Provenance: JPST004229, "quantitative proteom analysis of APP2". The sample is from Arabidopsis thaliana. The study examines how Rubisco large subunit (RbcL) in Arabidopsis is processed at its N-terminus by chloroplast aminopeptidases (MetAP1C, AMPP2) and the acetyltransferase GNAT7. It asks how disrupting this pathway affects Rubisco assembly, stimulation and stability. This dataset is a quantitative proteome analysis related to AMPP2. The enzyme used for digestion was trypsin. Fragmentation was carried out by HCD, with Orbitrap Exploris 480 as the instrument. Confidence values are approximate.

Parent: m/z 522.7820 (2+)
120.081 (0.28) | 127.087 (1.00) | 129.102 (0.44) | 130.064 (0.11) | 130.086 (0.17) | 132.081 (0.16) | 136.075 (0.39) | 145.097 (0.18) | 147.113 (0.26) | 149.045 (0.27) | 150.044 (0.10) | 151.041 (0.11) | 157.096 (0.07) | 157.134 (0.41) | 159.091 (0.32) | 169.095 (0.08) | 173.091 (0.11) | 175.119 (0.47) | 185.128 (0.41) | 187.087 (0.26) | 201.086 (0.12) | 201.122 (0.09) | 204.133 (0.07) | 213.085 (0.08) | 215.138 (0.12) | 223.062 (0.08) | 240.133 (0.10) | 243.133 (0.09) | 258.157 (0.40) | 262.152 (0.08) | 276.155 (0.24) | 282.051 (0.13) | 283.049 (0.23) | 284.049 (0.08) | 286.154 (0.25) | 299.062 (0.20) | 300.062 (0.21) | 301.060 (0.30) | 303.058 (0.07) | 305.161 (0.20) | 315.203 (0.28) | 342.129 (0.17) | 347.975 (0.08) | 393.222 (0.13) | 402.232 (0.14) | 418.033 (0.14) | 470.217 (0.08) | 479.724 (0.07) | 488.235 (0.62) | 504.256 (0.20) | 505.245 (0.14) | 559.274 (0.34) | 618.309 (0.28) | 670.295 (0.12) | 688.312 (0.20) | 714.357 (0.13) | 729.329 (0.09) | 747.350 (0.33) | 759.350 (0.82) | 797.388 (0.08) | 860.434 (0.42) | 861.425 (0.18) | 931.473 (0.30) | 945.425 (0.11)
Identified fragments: {"147.113": "y_1", "315.203": "y_3", "402.232": "y_4", "618.309": "y_6", "747.350": "y_7", "860.434": "y_8", "931.473": "y_9", "185.128": "b_2", "129.102": "y_1-H2O", "130.086": "y_1-NH3", "201.122": "y_2-NH3", "157.134": "a_2"}
Sequence: IALESESPAK
Posterior probability: 99%
PTMs: none
Chemical formula: C45H77N11O17
Matched intensity: 25%
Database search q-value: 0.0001
Measured neutral mass: 1043.549 Da
Probably co-isolated: VWAEAPDEK, 2+, precursor 522.75. Ions: y_2 276.155, b_2 286.154, y_4 488.235, y_5 559.274, y_6 688.312, y_7 759.350, y_8 945.425